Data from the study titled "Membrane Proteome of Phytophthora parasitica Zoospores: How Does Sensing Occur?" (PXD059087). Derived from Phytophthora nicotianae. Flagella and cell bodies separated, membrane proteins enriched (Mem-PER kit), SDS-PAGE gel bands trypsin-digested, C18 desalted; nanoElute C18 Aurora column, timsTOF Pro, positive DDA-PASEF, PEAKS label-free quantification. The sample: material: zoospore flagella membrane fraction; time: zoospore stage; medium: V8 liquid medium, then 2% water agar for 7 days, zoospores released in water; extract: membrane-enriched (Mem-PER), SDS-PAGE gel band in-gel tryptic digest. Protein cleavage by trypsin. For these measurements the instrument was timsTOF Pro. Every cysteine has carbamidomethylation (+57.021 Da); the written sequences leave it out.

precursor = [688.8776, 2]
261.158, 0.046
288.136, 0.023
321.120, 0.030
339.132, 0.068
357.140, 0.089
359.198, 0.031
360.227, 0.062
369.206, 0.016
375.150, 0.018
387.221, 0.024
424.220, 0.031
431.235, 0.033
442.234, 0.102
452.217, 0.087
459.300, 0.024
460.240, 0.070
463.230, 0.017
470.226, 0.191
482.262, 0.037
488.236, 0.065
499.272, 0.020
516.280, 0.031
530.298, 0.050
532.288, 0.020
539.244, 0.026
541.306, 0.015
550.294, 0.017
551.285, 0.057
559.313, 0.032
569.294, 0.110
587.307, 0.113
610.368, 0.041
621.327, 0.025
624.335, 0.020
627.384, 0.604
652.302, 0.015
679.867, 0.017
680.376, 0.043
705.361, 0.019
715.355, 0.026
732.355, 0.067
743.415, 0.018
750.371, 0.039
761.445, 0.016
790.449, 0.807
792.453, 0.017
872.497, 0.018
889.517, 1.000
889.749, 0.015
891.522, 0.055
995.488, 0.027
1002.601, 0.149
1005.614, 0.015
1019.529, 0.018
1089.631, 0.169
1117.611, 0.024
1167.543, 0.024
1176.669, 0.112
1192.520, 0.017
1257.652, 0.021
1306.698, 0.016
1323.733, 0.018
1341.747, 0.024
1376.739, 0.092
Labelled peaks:
889.517 y8
790.449 y7
627.384 y6
470.226 b5-H2O
1089.631 y10
1002.601 y9
587.307 b6
1176.669 y11
569.294 b6-H2O
1376.739 prec
357.140 b4-H2O
460.240 a5
732.355 b7-H2O
488.236 b5
360.227 y3
261.158 y2
750.371 b7
559.313 a6
459.300 y4
872.497 y8-NH3
375.150 b4
679.867 prec-H2O++
Possible sequences:
1. EASSIVYPAVVNK [0.99]
Modifications: none
Observed mass: 1375.741 Da
Residues the ladder does not order: E1-A2, P8-A9, N12-K13